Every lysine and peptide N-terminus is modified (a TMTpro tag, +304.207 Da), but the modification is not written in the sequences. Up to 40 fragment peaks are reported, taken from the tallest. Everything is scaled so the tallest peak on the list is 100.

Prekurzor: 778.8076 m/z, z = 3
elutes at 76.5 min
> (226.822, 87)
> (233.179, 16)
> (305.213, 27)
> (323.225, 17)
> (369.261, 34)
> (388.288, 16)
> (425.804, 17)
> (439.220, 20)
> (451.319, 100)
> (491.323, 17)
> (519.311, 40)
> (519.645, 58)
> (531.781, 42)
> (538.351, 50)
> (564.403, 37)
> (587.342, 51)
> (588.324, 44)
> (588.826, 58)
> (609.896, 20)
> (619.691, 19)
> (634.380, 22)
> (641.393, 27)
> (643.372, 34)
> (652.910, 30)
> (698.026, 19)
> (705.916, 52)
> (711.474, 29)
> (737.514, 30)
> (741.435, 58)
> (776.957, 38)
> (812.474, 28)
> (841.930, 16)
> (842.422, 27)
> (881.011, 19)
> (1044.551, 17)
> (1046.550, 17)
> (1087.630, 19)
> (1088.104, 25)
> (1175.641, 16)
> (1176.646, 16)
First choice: KIMTAQEAAAFIK (confidence 99%)
Modifications: only the fixed ones
Elemental formula: C88[13C]21H183N19[15N]6O27S
Theoretical neutral mass: 2333.3963 Da
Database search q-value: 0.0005
Source protein: Acetyl-CoA hydrolase/transferase family protein (Bd1620, Q6MMK7)
Position in protein: 14-26
Taxon: Bdellovibrio bacteriovorus
Annotation:
451.319  y1
564.403  y2
711.474  y3
737.514  b1
369.261  b1++
425.804  b2++
491.323  b3++
641.393  b6++
705.916  b7++
741.435  b8++
776.957  b9++
812.474  b10++
305.213  intact tag

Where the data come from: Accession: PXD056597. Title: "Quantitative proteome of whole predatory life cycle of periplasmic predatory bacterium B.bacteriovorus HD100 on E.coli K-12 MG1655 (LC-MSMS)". Taxon: Bdellovibrio bacteriovorus HD100. Conditions of this sample: strain: HD100 and K-12 MG1655; material: cell pellet; genotype: wild type; medium: Ca/HEPES buffer. The sample was digested using trypsin. MS instrument: Orbitrap Fusion Lumos.